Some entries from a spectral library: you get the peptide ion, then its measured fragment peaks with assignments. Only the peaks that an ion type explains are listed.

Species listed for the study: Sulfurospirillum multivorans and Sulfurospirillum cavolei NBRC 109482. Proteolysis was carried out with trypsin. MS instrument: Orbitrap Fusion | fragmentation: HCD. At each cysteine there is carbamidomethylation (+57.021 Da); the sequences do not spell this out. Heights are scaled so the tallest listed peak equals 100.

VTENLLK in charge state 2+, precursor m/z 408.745
129.1024 (int. 29) = y1-H2O+
130.0864 (int. 24) = y1-NH3+
147.1129 (int. 41) = y1+
173.1286 (int. 42) = a2+
183.1130 (int. 29) = b2-H2O+
200.1395 (int. 11) = internal-NL-CO
201.1235 (int. 36) = b2+
203.1028 (int. 5) = internal-TE-CO
213.0871 (int. 3) = internal-TE-H2O
226.0824 (int. 5) = internal-EN-H2O
228.1344 (int. 12) = internal-NL
231.0977 (int. 14) = internal-TE
242.1865 (int. 5) = y2-H2O+
244.0930 (int. 22) = internal-EN
244.1657 (int. 55) = y4++
260.1970 (int. 30) = y2+
312.1553 (int. 2) = b3-H2O+
327.1301 (int. 4) = internal-TEN-H2O
339.1664 (int. 11) = internal-ENL-H2O
341.2185 (int. 6) = internal-NLL
345.1407 (int. 47) = internal-TEN
357.1771 (int. 26) = internal-ENL
373.2812 (int. 13) = y3+
458.2251 (int. 34) = internal-TENL
470.2614 (int. 3) = internal-ENLL
470.2977 (int. 4) = y4-NH3+
487.3245 (int. 24) = y4+
598.3570 (int. 10) = y5-H2O+
616.3675 (int. 45) = y5+
699.4048 (int. 6) = y6-H2O+
717.4156 (int. 100) = y6+
Assignment confidence: high

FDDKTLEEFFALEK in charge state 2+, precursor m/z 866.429
120.0808 (int. 60) = imm F
129.1023 (int. 96) = y1-H2O+
130.0863 (int. 19) = y1-NH3+
147.1129 (int. 39) = y1+
157.1336 (int. 4) = internal-AL-CO
185.1285 (int. 6) = internal-AL
187.1441 (int. 5) = internal-TL-CO
215.1390 (int. 7) = internal-TL
235.1076 (int. 14) = a2+
243.1338 (int. 8) = internal-LE
244.1292 (int. 52) = internal-DK
258.1447 (int. 36) = y2-H2O+
263.1025 (int. 18) = b2+
276.1553 (int. 42) = y2+
327.1662 (int. 3) = internal-DKT-H2O
345.1765 (int. 8) = internal-DKT
359.1561 (int. 13) = internal-DDK
366.1811 (int. 4) = internal-FFA
378.1295 (int. 28) = b3+
389.2395 (int. 36) = y3+
424.1843 (int. 4) = internal-EFF
460.2040 (int. 4) = internal-DDKT
460.2767 (int. 39) = y4+
461.2398 (int. 3) = internal-FALE
488.2147 (int. 12) = b4-H2O+
495.2235 (int. 5) = internal-EFFA
506.2249 (int. 24) = b4+
563.2591 (int. 5) = b9++
579.2764 (int. 3) = a5+
589.2628 (int. 13) = b5-H2O+
607.2731 (int. 38) = b5+
607.3455 (int. 27) = y5+
636.7928 (int. 3) = b10++
668.8614 (int. 4) = y11-H2O++
672.3135 (int. 5) = b11++
677.8669 (int. 23) = y11++
702.3470 (int. 10) = b6-H2O+
720.3572 (int. 16) = b6+
726.3751 (int. 7) = y12-H2O++
735.3808 (int. 40) = y12++
754.4144 (int. 32) = y6+
792.8941 (int. 15) = y13++
831.3885 (int. 4) = b7-H2O+
849.3999 (int. 11) = b7+
857.4236 (int. 19) = parent-H2O++
883.4572 (int. 36) = y7+
960.4316 (int. 5) = b8-H2O+
978.4429 (int. 15) = b8+
994.4906 (int. 6) = y8-H2O+
1012.4996 (int. 62) = y8+
1107.5006 (int. 5) = b9-H2O+
1125.5115 (int. 18) = b9+
1125.5839 (int. 73) = y9+
1208.6218 (int. 14) = y10-H2O+
1226.6318 (int. 100) = y10+
1272.5796 (int. 8) = b10+
1325.6063 (int. 5) = b11-H2O+
1343.6180 (int. 17) = b11+
1354.7263 (int. 6) = y11+
1456.7017 (int. 6) = b12+
1469.7510 (int. 5) = y12+
1585.7421 (int. 4) = b13+
Assignment confidence: high

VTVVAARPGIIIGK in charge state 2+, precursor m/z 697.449
129.1023 (int. 44) = y1-H2O+
130.0864 (int. 14) = y1-NH3+
147.1129 (int. 38) = y1+
171.1493 (int. 7) = internal-VV-CO
173.1285 (int. 31) = a2+
183.1130 (int. 25) = b2-H2O+
186.1238 (int. 17) = y2-H2O+
187.1078 (int. 4) = y2-NH3+
199.1442 (int. 5) = internal-VV
201.1235 (int. 48) = b2+
204.1344 (int. 100) = y2+
282.1812 (int. 78) = b3-H2O+
300.1918 (int. 26) = b3+
317.2184 (int. 61) = y3+
371.2289 (int. 9) = internal-TVVA
371.2654 (int. 10) = a4+
381.2498 (int. 7) = b4-H2O+
399.2605 (int. 10) = b4+
430.3027 (int. 17) = y4+
452.2874 (int. 5) = b5-H2O+
482.8009 (int. 6) = b10++
494.3340 (int. 4) = internal-PGIII
498.3223 (int. 8) = y10++
539.3431 (int. 4) = b11++
547.8564 (int. 20) = y11++
597.3909 (int. 46) = y12++
647.9148 (int. 36) = y13++
679.4248 (int. 6) = b7-H2O+
688.4447 (int. 7) = parent-H2O++
688.9458 (int. 8) = parent-H2O++ isotope
851.5107 (int. 6) = b9+
853.5634 (int. 13) = y8+
924.6004 (int. 40) = y9+
936.6003 (int. 10) = a10+
964.5949 (int. 42) = b10+
978.6119 (int. 10) = y10-NH3+
995.6375 (int. 84) = y10+
1049.6841 (int. 25) = a11+
1077.6791 (int. 89) = b11+
1094.7058 (int. 68) = y11+
1162.7678 (int. 29) = a12+
1190.7631 (int. 55) = b12+
1193.7743 (int. 37) = y12+
1247.7853 (int. 24) = b13+
1294.8235 (int. 7) = y13+
Assignment confidence: high